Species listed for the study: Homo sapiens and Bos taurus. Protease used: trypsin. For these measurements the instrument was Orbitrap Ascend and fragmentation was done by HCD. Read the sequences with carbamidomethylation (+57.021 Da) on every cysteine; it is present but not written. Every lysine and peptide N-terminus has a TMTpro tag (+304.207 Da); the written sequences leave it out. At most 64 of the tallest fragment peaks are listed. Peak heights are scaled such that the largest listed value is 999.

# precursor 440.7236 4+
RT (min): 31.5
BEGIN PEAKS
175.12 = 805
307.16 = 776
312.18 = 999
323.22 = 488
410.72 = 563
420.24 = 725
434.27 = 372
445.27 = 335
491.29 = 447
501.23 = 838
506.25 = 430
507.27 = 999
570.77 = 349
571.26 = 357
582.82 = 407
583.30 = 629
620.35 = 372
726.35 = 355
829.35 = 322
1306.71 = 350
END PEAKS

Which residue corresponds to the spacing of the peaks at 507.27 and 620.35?
Observed difference: 113.08. Matching residue: leucine or isoleucine (L/I). Residue mass: 113.08.

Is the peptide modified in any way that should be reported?
No modification to report.

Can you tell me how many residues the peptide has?
Length: 12 residues.

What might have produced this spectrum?
DSLEEGELRDHR - 99%

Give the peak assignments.
y(2): 312.18
b(2): 507.27
y(1): 175.12
b(1): 420.24
y(4): 583.30
y(8)++: 506.25
b(3): 620.35
y(9)++: 570.77

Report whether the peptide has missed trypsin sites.
Cleavage did not occur after R9; the total is 1.

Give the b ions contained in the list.
b1, b2 and b3.

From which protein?
Cyclin-dependent kinase 11B (CDK11B, P21127, Homo sapiens), residues 46 to 57; the same sequence is also encoded elsewhere (other genes: 3).

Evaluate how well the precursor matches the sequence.
With a calculated m/z of 440.7278, the error comes to -9.6 ppm.